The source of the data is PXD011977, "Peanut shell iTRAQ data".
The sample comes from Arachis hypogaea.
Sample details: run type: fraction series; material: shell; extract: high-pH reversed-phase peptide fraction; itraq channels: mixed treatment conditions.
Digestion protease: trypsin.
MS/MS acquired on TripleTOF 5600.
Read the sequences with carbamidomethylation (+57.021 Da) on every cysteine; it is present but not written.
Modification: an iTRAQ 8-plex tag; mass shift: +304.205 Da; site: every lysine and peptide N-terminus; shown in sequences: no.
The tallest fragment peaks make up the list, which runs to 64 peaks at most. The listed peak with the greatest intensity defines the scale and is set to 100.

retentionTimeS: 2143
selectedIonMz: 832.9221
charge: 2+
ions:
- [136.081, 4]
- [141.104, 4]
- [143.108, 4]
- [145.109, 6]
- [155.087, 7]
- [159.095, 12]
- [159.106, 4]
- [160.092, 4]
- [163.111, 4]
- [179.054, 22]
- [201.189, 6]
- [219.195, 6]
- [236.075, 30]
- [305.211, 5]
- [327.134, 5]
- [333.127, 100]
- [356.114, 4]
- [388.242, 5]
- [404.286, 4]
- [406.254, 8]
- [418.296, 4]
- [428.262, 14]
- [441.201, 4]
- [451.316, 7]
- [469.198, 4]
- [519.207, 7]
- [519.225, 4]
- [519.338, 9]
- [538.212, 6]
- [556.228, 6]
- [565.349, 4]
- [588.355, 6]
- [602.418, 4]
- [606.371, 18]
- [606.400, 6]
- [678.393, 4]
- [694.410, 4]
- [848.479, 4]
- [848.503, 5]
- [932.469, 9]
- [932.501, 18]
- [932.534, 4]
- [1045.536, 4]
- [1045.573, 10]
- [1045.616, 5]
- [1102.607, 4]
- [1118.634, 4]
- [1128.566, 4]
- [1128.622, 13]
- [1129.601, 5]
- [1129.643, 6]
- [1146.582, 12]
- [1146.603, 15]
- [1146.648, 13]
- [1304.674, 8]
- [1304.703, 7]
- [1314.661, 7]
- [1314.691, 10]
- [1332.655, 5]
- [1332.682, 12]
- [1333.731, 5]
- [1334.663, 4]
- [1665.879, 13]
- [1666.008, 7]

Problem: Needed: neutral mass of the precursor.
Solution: By the relation M = (m/z − 1.00728) × 2, M is 1663.830 Da.

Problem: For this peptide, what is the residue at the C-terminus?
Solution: That is cysteine (C).

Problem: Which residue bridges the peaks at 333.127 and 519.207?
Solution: gap=186.080; residue=tryptophan (W); residue mass=186.079

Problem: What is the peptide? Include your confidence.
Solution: TLSPNDLTWPGC
Confidence: 0.99

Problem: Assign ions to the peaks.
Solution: [(333.127, "y3"), (519.207, "y4"), (406.254, "b1"), (519.338, "b2"), (606.371, "b3"), (932.501, "b6"), (1045.573, "b7"), (1146.648, "b8"), (588.355, "b3-H2O"), (1128.622, "b8-H2O"), (1129.601, "b8-NH3"), (1314.691, "b9-H2O"), (1118.634, "a8"), (305.211, "whole tag")]

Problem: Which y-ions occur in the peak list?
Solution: y3 and y4.

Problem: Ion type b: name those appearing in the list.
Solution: b1, b2, b3, b6, b7 and b8.

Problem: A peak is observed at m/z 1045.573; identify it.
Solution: The peak at m/z 1045.573 is the ion b7, which here means the first 7 residues (TLSPNDL), charge 1+.

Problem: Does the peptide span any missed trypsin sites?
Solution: No, none.